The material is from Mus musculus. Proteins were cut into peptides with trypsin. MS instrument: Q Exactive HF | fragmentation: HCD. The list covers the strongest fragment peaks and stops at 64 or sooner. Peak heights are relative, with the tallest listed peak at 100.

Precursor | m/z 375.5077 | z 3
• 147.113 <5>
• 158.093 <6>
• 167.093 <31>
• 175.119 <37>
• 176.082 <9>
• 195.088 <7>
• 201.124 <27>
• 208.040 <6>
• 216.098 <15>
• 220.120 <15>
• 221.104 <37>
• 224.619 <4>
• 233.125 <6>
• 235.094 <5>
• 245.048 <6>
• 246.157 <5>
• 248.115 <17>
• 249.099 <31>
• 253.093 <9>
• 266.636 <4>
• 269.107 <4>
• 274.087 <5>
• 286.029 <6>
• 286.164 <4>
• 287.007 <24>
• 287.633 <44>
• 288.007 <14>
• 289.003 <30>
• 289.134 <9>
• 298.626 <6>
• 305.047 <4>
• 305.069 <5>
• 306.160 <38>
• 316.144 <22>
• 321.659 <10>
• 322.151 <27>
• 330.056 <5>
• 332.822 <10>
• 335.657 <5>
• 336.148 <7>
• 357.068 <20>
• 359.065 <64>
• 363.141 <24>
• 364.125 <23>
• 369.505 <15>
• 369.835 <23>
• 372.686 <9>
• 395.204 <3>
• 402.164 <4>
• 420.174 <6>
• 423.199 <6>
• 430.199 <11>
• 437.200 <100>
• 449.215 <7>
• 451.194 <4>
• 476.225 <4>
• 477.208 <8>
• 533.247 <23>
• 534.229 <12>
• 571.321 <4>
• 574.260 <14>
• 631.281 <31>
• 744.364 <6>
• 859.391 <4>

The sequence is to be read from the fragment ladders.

For precursor m/z 375.5077 and charge 3+: neutral mass 1123.501 Da.

For the y series, read from the C-terminus and start from water plus a proton (19.018):
y1 175.119: +156.101 = R
y2 306.160: +131.041 = M
y3 437.200: +131.040 = M
y4 574.260: +137.060 = H
y5 631.281: +57.021 = G
y6 744.364: +113.083 = L/I
y7 859.391: +115.027 = D
The gap from the last y ion to the whole peptide (MH+) is 265.12, which corresponds to a gap that may be H + Q (this step gives no order)

These steps get as far as <gap 265.12>DLGHMMR, leaving the gaps open. Read L as L or I.

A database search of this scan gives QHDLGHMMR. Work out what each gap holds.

QH accounts for the 265.12 gap (calc. 265.117).
Its calculated mass is 1123.502 Da, and the precursor gives 1123.501.

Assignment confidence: 99%
Matched peaks: y3 at 437.200; y4++ at 287.633; y2 at 306.160; y1 at 175.119; b2-NH3 at 249.099; internal GH-CO at 167.093; y5 at 631.281; b3-H2O at 363.141; prec-NH3+++ at 369.835; b5-H2O at 533.247; b3-NH3 at 364.125; y5++ at 316.144; b2-H2O at 248.115; prec-H2O+++ at 369.505; y4 at 574.260; b5-NH3 at 534.229; y7++ at 430.199; y8+++ at 332.822; y2-NH3 at 289.134; internal HD at 253.093; y6++ at 372.686; b4-NH3 at 477.208; internal GH at 195.088; b6-NH3++ at 336.148; y6 at 744.364; y3-NH3 at 420.174; y1-NH3 at 158.093; internal HDLG at 423.199; b6-H2O++ at 335.657; b4-H2O at 476.225; y7 at 859.391; internal HM at 269.107